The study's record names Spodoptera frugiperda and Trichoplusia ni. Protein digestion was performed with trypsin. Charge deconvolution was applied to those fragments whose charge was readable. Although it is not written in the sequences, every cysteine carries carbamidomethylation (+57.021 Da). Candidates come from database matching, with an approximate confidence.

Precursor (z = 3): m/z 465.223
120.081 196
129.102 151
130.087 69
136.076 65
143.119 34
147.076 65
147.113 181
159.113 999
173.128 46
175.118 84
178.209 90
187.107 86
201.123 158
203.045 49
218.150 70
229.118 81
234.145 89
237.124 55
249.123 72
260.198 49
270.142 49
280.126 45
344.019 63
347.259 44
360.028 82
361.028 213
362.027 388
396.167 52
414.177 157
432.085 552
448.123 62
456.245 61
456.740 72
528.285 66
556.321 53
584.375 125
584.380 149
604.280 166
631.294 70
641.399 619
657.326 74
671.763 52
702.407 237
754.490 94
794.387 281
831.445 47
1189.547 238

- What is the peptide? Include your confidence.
  SVEFHHEFFSK
ID confidence: 0.99

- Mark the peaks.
  120.081 [imm F], 129.102 [y(1)-H2O], 130.087 [y(1)-NH3], 147.113 [y(1)], 159.113 [a(2)], 187.107 [b(2)], 234.145 [y(2)], 396.167 [int. EFH-H2O], 414.177 [int. EFH], 528.285 [y(4)], 604.280 [y(9)++], 657.326 [y(5)], 794.387 [y(6)], 1189.547 [y(9)-H2O]

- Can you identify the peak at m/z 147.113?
  The signal at m/z 147.113 corresponds to y(1), namely the last residue (K), charge 1+.

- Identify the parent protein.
  ATP-dependent RNA helicase (LOC118269712, A0A9R0EDN1, Spodoptera frugiperda), residues 175 to 185 (shared; other genes: 2).

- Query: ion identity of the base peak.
  At m/z 159.113: a(2), corresponding to the first 2 residues (SV), charge 1+, minus CO.

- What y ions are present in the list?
  y1, y2, y4, y5, y6 and y9.